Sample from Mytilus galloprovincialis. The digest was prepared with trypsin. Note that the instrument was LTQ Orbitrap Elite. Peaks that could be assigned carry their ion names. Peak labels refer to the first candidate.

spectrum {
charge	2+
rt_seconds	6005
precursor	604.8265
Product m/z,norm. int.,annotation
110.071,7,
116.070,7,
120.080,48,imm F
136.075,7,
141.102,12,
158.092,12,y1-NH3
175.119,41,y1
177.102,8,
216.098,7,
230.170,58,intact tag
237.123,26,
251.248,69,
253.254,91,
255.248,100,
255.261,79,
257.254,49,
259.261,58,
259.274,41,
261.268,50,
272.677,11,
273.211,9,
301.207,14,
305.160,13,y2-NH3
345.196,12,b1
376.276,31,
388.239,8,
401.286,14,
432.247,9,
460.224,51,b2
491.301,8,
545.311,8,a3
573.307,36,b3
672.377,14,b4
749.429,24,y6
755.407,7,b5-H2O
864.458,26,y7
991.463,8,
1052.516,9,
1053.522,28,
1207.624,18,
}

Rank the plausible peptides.
(+229.16)-DDIVTNFR
Estimated probability: 0.99

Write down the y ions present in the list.
y1, y6 and y7.

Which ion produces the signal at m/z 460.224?
For m/z 460.224, the assignment is b2: the first 2 residues (DD), charge 1+.

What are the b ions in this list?
b1, b2, b3 and b4.